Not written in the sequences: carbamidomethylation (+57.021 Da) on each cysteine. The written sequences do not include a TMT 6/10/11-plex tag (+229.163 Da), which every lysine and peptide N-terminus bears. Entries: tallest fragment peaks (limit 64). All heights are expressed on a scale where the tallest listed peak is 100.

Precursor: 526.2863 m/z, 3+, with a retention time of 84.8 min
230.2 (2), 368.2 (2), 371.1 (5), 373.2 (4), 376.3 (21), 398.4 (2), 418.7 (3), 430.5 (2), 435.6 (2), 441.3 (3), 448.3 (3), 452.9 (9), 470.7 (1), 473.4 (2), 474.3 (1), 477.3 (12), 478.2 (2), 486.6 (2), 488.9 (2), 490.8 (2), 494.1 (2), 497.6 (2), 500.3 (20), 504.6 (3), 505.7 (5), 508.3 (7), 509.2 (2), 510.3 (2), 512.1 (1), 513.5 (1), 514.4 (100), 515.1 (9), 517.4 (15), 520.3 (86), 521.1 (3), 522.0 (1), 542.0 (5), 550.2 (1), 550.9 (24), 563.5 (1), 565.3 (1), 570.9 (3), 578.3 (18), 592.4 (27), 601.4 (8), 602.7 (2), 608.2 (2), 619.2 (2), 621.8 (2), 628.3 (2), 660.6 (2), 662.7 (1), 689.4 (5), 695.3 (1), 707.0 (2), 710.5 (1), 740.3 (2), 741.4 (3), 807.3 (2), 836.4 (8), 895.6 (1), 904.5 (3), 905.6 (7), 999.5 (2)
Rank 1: DLACFYTTK [99%]
Modified residues: only the fixed ones | Molecular formula: C66[13C]8H115N13[15N]2O20S | Precursor mass error: -0.1 ppm | Matched intensity: 51% | Backbone bonds with an ion: 5 of 8 | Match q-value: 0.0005 | Source protein: DnaJ homolog subfamily C member 13 (DNAJC13, O75165) | Location: 9-17 | Species: Homo sapiens | Neutral mass: 1575.837 Da | Order taken from the database: D1-C4
Assignments:
y(4)^2 371.1
y(1) 376.3
b(5)^2 418.7
y(2) 477.3
y(2) isotope 478.2
b(6)^2 500.3
prec-H2O^3 520.3
b(7)^2 550.9
y(3) 578.3
b(8)-H2O^2 592.4
b(8)^2 601.4
b(4) 689.4
y(4) 741.4
b(5) 836.4
b(6) 999.5

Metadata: The sample was prepared from Homo sapiens. Sample conditions: fraction: 17. Digestion protease: trypsin. Spectra from Orbitrap Fusion Lumos, fragmentation method CID. The fragment scans are low resolution (about ±0.5 m/z).